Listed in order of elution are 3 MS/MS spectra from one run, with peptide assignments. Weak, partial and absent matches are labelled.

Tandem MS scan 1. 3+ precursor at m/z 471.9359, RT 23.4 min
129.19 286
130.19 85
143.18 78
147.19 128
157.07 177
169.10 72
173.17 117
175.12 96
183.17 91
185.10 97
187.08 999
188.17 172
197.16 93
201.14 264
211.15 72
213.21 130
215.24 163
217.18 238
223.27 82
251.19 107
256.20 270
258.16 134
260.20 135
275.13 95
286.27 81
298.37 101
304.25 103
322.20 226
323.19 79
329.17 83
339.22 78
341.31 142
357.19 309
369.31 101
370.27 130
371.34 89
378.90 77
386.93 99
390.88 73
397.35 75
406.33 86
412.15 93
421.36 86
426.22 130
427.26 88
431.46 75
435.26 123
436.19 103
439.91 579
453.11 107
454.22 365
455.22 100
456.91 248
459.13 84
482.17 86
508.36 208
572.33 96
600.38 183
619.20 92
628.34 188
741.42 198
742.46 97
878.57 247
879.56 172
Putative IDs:
1. TLALHHLSSGHLK, probability 99%
Monoisotopic mass: 1412.7888 Da
Precursor mass error: -2.1 ppm
Organism: Homo sapiens
Measured neutral mass: 1412.786 Da
Fragment assignments:
mz,ion
147.19,y1
187.08,a2
197.16,b2-H2O
258.16,a3
260.20,y2
286.27,b3
339.22,y9+++
397.35,y3
439.91,y8++
454.22,y4
455.22,y4 isotope
508.36,y9++ or a5
600.38,y11++
628.34,y6
741.42,y7
742.46,y7 isotope
878.57,y8
879.56,y8 isotope

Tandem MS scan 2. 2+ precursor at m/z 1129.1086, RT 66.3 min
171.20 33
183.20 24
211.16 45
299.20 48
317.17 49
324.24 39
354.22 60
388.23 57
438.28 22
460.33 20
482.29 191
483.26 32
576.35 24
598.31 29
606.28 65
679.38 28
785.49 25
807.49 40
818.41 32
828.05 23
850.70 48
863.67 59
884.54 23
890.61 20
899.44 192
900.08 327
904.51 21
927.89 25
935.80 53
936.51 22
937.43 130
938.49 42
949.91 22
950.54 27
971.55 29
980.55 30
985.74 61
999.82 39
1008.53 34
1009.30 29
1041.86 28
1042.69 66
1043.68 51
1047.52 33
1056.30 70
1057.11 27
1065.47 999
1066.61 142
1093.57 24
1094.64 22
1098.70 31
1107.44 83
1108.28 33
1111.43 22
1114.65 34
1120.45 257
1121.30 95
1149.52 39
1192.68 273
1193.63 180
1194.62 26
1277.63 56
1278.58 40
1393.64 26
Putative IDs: none found
Measured neutral mass: 2256.203 Da

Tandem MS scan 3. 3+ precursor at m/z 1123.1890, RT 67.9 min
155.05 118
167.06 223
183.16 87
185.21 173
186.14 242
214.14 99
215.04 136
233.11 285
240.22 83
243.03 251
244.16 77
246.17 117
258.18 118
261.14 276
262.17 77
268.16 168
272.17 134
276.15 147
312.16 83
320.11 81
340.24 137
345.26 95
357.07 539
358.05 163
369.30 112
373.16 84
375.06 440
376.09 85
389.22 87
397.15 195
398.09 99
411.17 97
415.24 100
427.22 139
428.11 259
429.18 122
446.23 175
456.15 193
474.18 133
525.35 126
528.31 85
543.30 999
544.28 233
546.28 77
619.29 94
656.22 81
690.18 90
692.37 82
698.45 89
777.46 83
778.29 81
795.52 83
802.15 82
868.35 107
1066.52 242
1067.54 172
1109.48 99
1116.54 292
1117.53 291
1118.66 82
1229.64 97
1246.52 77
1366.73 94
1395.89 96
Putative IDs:
1. EMNVFDGVMVC(+57.02)TGHHTNAHLPLESFPGIEK at M+1, probability 45%
2. EMNVFDGVMVC(+57.02)TGHHTN(+0.98)AHLPLESFPGIEK, probability 45%
Organism: Homo sapiens
Measured neutral mass: 3366.545 Da (M+1 peak)
Fragment assignments under the best match:
mz,ion
233.11,a2
243.03,b2-H2O
261.14,b2
272.17,y5++
276.15,y2
357.07,b3-H2O
375.06,b3
376.09,b3 isotope
389.22,y3
446.23,y4
456.15,b4-H2O
474.18,b4
543.30,y5
544.28,y5 isotope
777.46,y7
1116.54,y10
1229.64,y11
1366.73,y12

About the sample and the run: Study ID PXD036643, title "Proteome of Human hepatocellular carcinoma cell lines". The specimen is from Homo sapiens. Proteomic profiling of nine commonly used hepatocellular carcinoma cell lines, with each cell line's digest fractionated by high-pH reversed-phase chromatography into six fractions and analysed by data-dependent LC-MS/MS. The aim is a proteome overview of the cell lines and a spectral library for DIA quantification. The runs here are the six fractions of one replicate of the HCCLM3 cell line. Conditions of this sample: run type: fraction series; strain: HCCLM3; material: cultured cells; health: hepatocellular carcinoma; medium: DMEM with 10% fetal bovine serum; extract: whole-cell lysate tryptic peptides, high-pH reversed-phase fractionated; fraction: 6. The protein sample was treated with trypsin for digestion. Acquisition details: instrument Q Exactive HF, fragmentation HCD. Fragment m/z values are accurate only to about 0.5.